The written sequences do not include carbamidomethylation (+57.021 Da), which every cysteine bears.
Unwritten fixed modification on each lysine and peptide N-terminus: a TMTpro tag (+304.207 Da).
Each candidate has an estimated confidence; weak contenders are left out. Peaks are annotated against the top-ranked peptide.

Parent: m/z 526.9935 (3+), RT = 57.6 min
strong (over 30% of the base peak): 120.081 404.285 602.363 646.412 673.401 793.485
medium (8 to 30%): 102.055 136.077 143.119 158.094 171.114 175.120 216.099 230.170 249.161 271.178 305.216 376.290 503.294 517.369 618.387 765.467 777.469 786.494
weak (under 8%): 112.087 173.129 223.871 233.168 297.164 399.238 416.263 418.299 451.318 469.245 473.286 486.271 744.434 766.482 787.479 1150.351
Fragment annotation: 175.12 y1, 416.26 y3, 503.29 y4, 602.36 y5, 673.40 y6, 786.49 y7, 404.29 b1, 517.37 b2, 646.41 b3, 793.49 b4, 158.09 y1-NH3, 271.18 y2-NH3, 399.24 y3-NH3, 486.27 y4-NH3, 376.29 a1, 143.12 internal-AV-CO, 171.11 internal-AV, 216.10 internal-SQ, 102.06 immonium E, 112.09 immonium R-NH3, 120.08 immonium F, 305.22 intact tag
Peptide matches:
* VLEFIAVSQLR, 99%
Mods: only the fixed ones | Formula: C67[13C]7H124N16[15N]2O19 | Monoisotopic mass: 1577.9466 Da | Intensity explained: 81% | Cleavages seen: 9 of 10 | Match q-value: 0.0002 | Protein: Lon protease homolog, mitochondrial (Lonp1, Q8CGK3) | Species: Mus musculus

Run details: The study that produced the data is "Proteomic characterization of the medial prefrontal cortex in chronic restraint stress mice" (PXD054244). The sample was sourced from Mus musculus. Recorded for this sample: material: medial prefrontal cortex. Protease for the digest: trypsin. What were the spectra measured on? Orbitrap Fusion Lumos.